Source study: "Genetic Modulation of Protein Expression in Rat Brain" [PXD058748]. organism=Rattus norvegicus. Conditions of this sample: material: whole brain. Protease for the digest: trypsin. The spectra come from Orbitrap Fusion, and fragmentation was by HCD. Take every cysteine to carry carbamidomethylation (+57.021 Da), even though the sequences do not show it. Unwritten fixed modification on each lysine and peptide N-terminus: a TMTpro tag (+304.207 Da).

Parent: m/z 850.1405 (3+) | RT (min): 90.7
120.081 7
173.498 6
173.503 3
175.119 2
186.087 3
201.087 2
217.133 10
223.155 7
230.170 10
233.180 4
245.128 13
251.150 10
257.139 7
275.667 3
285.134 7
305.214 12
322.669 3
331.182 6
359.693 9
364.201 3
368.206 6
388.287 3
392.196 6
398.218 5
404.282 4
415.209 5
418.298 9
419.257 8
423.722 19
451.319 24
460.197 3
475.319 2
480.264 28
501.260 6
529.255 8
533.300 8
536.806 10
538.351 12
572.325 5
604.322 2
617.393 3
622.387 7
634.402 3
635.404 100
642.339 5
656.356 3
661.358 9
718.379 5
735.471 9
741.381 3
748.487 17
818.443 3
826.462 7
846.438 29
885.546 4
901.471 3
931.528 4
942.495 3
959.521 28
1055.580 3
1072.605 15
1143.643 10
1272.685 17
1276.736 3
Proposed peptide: NNQGQLIAEPFFHLPSK
Certainty: secure
Mods: only the fixed ones
Elemental formula: C105[13C]14H184N26[15N]4O31
Monoisotopic mass: 2547.4095 Da
Explained intensity: 69%
Bonds covered: 14 of 16
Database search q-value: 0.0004
Order not shown by the fragments: P10-F12
Peak annotations: 120.081 immonium F, 186.087 int. QG, 201.087 int. AE, 217.133 int. PF-CO, 223.155 int. HL-CO, 245.128 int. PF, 251.150 int. HL, 257.139 int. FH-CO, 285.134 int. FH, 305.214 cleaved tag, 392.196 int. PFF, 398.218 int. FHL, 419.257 b1, 451.319 y1, 529.255 int. PFFH, 533.300 b2, 538.351 y2, 617.393 y3-H2O, 635.404 y3, 642.339 int. PFFHL, 661.358 b3, 718.379 b4, 748.487 y4, 818.443 a5, 846.438 b5, 885.546 y5, 931.528 a6, 942.495 b6-NH3, 959.521 b6, 1055.580 b7-NH3, 1072.605 b7, 1143.643 b8, 1272.685 b9, 1276.736 y8